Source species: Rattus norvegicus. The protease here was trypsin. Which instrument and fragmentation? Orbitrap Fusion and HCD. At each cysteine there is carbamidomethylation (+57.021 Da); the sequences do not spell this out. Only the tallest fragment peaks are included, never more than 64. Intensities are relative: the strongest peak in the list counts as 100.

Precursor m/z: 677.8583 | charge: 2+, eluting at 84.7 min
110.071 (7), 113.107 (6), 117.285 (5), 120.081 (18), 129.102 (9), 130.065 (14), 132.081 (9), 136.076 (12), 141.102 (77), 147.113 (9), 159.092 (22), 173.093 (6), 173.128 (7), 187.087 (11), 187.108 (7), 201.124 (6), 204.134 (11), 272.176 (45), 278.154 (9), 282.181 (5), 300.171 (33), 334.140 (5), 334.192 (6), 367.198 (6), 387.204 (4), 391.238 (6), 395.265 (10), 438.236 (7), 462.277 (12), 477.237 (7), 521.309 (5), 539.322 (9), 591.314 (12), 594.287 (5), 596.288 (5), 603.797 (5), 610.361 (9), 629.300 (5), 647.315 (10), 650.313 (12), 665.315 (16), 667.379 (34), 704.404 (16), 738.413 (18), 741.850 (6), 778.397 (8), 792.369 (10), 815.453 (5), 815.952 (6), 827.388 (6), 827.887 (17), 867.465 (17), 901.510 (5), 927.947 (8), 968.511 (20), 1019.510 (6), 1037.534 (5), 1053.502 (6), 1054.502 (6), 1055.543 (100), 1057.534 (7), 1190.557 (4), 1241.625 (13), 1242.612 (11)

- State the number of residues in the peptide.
  Peptide length = 11 residues.

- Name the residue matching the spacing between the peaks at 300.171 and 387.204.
  They sit 87.033 apart, and that matches serine (S) (residue mass 87.032).

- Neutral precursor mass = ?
  In daltons, 1353.702, from (m/z − 1.00728) × 2.

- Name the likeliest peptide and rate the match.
  IWSTYLEAIMK
How sure: 99%

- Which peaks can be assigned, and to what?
  147.113 [y1]; 278.154 [y2]; 391.238 [y3]; 462.277 [y4]; 591.314 [y5]; 704.404 [y6]; 867.465 [y7]; 968.511 [y8]; 1055.543 [y9]; 1241.625 [y10]; 300.171 [b2]; 387.204 [b3]; 129.102 [y1-H2O]; 1037.534 [y9-H2O]; 272.176 [a2]; 477.237 [YLEA internal]; 136.076 [imm. Y]; 159.092 [imm. W]

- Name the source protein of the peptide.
  WASH complex subunit 5 (Washc5, A0A8I6AFP0), residues 940 to 950 (other genes whose proteins hold it: 1).

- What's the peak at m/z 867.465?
  m/z 867.465: y7, the last 7 residues (YLEAIMK), charge 1+.